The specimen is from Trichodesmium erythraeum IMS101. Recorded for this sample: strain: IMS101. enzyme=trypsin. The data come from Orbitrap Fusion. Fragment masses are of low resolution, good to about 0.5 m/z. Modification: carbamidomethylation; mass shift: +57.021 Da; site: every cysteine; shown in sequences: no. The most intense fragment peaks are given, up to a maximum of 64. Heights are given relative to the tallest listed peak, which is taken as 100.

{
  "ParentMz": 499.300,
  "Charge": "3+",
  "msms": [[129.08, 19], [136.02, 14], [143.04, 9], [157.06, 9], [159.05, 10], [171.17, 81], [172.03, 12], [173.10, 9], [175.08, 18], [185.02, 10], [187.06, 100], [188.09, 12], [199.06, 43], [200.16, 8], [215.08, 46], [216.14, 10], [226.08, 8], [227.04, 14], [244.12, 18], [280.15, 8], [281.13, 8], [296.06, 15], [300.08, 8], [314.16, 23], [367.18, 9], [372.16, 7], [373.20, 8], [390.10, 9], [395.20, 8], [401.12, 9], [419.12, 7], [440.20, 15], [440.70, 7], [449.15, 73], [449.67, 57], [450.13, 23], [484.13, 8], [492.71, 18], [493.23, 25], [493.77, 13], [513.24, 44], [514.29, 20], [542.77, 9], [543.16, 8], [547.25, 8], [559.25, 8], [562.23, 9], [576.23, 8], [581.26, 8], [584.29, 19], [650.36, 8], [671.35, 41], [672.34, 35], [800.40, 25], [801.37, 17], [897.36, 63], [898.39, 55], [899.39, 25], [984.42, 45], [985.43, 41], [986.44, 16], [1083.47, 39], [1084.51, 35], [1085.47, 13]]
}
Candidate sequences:
- VVTIVSPESAPIKR	0.99
Modified residues: none | Molecular formula: C67H118N18O20 | Theoretical neutral mass: 1494.8770 Da | Explained intensity: 42% | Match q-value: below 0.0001 | Protein: Putative regulatory protein Tery_2835 (Tery_2835, Q110R5) | Position in protein: 19-32 | Taxon: Trichodesmium erythraeum | Precursor neutral mass: 1494.878 Da
Peaks accounted for: 157.06 [y1-H2O]; 171.17 [a2]; 175.08 [y1]; 199.06 [b2]; 300.08 [b3]; 395.20 [b4-H2O]; 401.12 [y7 2+]; 440.20 [y8-H2O 2+]; 449.15 [y8 2+]; 492.71 [y9 2+ or b10 2+]; 513.24 [y4]; 514.29 [y4 13C]; 542.77 [y10 2+]; 581.26 [b6-H2O]; 584.29 [y5]; 671.35 [y6]; 800.40 [y7]; 897.36 [y8]; 984.42 [y9]; 1083.47 [y10]